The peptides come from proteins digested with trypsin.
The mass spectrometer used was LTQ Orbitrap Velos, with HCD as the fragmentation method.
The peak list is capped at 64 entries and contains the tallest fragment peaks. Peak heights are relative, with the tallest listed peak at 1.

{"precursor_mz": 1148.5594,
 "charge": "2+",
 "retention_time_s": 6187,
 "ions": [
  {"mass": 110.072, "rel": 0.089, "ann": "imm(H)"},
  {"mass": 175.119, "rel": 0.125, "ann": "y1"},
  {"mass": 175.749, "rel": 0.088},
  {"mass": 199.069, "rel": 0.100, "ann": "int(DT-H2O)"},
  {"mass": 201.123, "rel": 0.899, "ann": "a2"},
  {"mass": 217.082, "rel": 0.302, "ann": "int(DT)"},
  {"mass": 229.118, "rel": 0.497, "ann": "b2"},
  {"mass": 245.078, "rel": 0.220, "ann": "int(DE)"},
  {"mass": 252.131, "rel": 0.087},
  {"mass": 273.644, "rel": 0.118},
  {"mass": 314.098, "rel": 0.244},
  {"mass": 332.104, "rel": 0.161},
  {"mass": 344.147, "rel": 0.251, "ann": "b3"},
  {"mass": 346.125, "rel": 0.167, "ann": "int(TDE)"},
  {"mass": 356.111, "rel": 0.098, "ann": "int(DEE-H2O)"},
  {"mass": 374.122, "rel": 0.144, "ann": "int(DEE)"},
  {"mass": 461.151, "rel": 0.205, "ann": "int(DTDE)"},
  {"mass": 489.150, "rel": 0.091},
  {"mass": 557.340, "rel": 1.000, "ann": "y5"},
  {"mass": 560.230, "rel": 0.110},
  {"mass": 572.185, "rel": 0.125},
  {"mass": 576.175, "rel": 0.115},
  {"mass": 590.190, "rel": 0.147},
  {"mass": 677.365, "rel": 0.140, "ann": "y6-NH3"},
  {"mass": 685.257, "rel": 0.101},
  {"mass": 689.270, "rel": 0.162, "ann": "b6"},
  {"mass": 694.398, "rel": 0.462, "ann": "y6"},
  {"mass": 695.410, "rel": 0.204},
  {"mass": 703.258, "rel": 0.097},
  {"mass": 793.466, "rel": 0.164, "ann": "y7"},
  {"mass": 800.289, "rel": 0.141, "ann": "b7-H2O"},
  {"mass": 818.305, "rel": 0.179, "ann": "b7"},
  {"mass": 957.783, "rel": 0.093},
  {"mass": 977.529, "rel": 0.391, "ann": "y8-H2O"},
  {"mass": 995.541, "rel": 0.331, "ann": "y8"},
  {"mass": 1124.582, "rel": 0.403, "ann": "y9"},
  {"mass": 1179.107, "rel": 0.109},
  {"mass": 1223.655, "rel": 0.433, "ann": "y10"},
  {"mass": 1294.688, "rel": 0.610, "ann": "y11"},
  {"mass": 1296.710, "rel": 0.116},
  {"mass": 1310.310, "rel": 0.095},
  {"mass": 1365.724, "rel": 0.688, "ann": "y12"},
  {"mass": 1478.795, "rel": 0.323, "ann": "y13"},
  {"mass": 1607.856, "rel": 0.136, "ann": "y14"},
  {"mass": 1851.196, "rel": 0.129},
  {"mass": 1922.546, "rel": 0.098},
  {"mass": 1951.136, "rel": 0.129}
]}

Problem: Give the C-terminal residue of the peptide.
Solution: Residue: arginine (R).

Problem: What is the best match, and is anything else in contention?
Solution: DIDTDEELAAVEW[Oxidation]VHPTAIR - 90%

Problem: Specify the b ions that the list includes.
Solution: b2, b3, b6 and b7.

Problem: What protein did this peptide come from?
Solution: NUDIX domain-containing protein (JK351_12485, A0A8T5C3S2), residues 95 to 114.